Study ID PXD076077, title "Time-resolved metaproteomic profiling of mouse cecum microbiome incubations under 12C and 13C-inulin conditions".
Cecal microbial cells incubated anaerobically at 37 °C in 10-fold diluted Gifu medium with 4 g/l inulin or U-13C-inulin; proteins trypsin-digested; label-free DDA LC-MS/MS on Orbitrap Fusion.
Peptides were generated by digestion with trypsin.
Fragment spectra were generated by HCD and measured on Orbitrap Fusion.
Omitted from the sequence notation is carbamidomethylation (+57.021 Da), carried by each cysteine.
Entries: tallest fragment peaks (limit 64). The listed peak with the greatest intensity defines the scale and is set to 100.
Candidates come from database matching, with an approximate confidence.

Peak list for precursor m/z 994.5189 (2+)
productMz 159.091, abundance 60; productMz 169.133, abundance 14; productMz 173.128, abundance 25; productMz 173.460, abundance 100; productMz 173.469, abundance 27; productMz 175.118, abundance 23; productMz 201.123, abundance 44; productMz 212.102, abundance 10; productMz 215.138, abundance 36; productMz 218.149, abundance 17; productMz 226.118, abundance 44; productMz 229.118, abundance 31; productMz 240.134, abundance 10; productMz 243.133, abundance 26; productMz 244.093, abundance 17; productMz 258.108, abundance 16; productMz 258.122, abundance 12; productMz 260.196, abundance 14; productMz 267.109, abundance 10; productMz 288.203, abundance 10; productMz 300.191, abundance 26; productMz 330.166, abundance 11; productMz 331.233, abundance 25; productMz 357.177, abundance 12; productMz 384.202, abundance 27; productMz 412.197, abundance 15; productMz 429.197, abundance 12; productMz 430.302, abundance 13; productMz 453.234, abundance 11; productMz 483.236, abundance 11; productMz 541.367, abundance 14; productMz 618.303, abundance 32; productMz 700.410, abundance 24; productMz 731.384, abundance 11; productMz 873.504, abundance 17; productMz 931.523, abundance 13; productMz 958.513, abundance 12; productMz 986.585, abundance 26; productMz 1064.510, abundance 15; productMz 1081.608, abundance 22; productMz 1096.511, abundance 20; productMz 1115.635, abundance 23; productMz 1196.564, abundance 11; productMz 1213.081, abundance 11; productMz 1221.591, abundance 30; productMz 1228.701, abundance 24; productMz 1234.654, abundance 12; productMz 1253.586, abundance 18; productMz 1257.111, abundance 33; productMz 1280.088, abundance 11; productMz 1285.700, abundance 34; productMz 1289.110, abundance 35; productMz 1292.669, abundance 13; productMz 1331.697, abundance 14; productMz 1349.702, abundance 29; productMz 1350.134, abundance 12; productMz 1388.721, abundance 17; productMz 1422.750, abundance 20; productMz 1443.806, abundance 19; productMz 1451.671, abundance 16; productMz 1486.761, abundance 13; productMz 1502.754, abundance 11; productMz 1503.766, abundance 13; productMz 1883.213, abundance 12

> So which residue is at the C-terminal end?
Lysine, i.e. K.

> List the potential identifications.
TVVWNGPM(ox)GVFENPILAK
Match probability: 99%

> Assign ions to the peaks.
* 159.091 = Imm-W
* 173.128 = a2
* 201.123 = b2
* 218.149 = y2
* 300.191 = b3
* 331.233 = y3
* 541.367 = y5
* 931.523 = y8
* 1234.654 = y11
* 1331.697 = y12
* 1388.721 = y13
* 1502.754 = y14
* 1503.766 = y14 iso1
Looks chimeric with: EIIDASQLELTENVVAIK/2 at m/z 993.04, with b2 243.133, y2 260.196, y4 430.302, y8 873.504, y9 986.585, y10 1115.635, y13 1443.806